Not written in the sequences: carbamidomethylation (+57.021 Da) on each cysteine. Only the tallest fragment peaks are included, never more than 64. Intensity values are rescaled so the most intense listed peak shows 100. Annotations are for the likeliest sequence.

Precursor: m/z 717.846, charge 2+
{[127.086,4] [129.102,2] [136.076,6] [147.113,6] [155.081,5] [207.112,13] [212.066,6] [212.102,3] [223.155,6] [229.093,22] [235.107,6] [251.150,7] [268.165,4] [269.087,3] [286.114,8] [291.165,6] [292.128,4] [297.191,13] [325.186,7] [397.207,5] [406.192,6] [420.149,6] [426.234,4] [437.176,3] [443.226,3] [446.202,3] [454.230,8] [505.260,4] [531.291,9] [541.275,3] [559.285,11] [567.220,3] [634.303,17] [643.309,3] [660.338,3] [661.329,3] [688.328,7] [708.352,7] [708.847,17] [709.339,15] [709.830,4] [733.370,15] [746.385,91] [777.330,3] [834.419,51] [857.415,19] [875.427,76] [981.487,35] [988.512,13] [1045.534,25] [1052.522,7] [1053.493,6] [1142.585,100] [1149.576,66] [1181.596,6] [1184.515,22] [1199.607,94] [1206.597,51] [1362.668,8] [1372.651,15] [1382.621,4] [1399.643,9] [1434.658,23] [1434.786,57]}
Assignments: 147.113 -> y1 +K | 291.165 -> y3 +GS | 406.192 -> y4 +D | 505.260 -> y5 +V | 634.303 -> y6 +E | 733.370 -> y7 +V | 834.419 -> y8 +T | 981.487 -> y9 +F | 1052.522 -> y10 +A | 1149.576 -> y11 +P | 1206.597 -> y12 +G | 229.093 -> b2 +NN | 286.114 -> b3 +G | 129.102 -> y1-H2O | 212.066 -> b2-NH3 | 269.087 -> b3-NH3 | 437.176 -> b5-NH3 | 1184.515 -> b12-NH3
Proposed peptides:
1. NNGPAFTVEVDGSK - 0.99
Modified residues: none | Chemical formula: C61H95N17O23 | Calculated mass: 1433.6787 Da | Cleavages seen: 11 of 13 | Source protein: Propionyl-CoA carboxylase alpha chain, mitochondrial (Pcca, Q91ZA3) | Organism: Mus musculus | Peptide ends: one end was not made by the enzyme

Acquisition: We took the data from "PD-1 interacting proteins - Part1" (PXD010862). Derived from Mus musculus. The sample: material: CD4+ effector T cells; extract: Strep-Tactin affinity purification of PD-1 complexes. The proteins were cleaved with trypsin. Instrument: Orbitrap Fusion Lumos. Fragment peaks have been charge-reduced to 1+ wherever their charge could be determined.